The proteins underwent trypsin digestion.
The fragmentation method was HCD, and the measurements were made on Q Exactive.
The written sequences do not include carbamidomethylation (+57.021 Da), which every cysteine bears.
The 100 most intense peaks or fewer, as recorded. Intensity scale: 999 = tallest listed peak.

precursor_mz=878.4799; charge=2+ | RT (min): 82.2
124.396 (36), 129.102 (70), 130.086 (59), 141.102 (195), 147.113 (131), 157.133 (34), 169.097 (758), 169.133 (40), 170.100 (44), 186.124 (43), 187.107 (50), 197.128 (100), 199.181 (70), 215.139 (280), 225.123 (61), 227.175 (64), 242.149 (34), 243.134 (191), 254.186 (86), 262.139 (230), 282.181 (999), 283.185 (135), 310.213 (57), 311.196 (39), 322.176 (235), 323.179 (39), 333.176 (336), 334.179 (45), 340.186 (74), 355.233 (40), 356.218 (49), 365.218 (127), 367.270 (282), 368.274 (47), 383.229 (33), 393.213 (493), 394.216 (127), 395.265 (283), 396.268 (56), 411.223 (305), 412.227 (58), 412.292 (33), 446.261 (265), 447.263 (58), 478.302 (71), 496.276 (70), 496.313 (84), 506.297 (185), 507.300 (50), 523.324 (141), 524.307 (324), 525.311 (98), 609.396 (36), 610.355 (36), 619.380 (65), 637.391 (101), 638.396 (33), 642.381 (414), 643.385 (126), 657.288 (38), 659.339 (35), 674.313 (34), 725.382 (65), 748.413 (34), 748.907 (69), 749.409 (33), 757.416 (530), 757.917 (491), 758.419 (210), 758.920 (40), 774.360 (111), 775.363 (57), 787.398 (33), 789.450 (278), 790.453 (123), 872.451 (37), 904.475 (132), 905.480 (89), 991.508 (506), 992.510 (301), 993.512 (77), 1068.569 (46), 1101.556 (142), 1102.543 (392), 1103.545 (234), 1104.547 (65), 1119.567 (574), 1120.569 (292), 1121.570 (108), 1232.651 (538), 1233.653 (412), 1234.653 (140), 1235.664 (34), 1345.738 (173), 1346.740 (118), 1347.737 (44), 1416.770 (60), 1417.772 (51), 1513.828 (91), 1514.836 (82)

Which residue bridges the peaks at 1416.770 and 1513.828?
The gap is 97.058, which matches proline (P), residue mass 97.053.

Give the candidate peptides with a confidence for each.
ELPALIQSN[Deamidated]FPVLADK - confident, 99%

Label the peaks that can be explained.
y1: 147.113
y2: 262.139
y3: 333.176
y4: 446.261
y6: 642.381
y7: 789.450
y8: 904.475
y9: 991.508
y10: 1119.567
y11: 1232.651
y12: 1345.738
y13: 1416.770
y14: 1513.828
y14^2+: 757.416
b2: 243.134
b3: 340.186
b4: 411.223
b5: 524.307
b6: 637.391
y1-18: 129.102
y1-17: 130.086
y10-18: 1101.556
y10-17: 1102.543
y14-17^2+: 748.907
b2-18: 225.123
b3-18: 322.176
b4-18: 393.213
b5-18: 506.297
b6-18: 619.380
a2: 215.139
a4: 383.229
a5: 496.313
a6: 609.396
int(PA-28): 141.102
int(PA): 169.097
int(PV-28): 169.133
int(PV): 197.128
int(LI-28): 199.181
int(LI): 227.175
int(IQ): 242.149
int(LPA): 282.181
int(PVL): 310.213
int(LIQ): 355.233
int(LPAL): 395.265
int(PVLAD): 496.276
int(PALIQ): 523.324
int(PALIQS): 610.355
int(PA) iso1: 170.100
int(LPA) iso1: 283.185
b3-18 iso1: 323.179
y3 iso1: 334.179
b4-18 iso1: 394.216
int(LPAL) iso1: 396.268
b4 iso1: 412.227
y4 iso1: 447.263
b5-18 iso1: 507.300
b5 iso1: 525.311
b6 iso1: 638.396
y6 iso1: 643.385
y14-17^2+ iso1: 749.409
y14^2+ iso1: 757.917
y14^2+ iso2: 758.419
y14^2+ iso3: 758.920
y7 iso1: 790.453
y8 iso1: 905.480
y9 iso1: 992.510
y9 iso2: 993.512
y10-17 iso1: 1103.545
y10-17 iso2: 1104.547
y10 iso1: 1120.569
y10 iso2: 1121.570
y11 iso1: 1233.653
y11 iso2: 1234.653
y11 iso3: 1235.664
y12 iso1: 1346.740
y12 iso2: 1347.737
y13 iso1: 1417.772
y14 iso1: 1514.836

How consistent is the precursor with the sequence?
Error in ppm: -0.1 (calculated m/z 878.4800).

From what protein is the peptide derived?
S-formylglutathione hydrolase (PLOB_00013607, A0ABN8NE96), residues 127 to 142.

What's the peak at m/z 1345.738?
m/z 1345.738, ion y12, the last 12 residues (LIQSNFPVLADK), charge 1+.